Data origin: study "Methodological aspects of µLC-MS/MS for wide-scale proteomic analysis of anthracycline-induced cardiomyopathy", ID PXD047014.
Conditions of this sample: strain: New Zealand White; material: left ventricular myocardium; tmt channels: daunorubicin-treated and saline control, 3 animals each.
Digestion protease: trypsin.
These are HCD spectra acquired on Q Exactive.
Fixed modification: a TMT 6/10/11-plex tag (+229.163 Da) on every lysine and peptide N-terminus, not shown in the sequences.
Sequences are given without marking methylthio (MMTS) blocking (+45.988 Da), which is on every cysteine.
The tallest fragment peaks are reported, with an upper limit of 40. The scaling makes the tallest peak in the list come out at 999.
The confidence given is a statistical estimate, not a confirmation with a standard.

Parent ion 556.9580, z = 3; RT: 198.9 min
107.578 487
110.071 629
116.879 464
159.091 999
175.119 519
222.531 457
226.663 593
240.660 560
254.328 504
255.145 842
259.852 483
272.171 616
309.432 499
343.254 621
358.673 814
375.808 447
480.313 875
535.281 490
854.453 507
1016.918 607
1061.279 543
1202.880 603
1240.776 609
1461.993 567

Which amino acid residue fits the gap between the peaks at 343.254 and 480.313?
The residue mass of histidine (H) is 137.059, which matches the gap of 137.059.

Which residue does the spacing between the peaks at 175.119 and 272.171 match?
With a residue mass of 97.053, proline (P) matches the gap of 97.052.

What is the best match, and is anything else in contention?
LHCSVIGWPEPR
Confidence: 99%

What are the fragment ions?
110.071 -> immonium H, 159.091 -> immonium W, 175.119 -> y1, 240.660 -> b2^2+, 255.145 -> y2-NH3, 272.171 -> y2, 343.254 -> b1, 358.673 -> b4^2+, 480.313 -> b2, 854.453 -> y7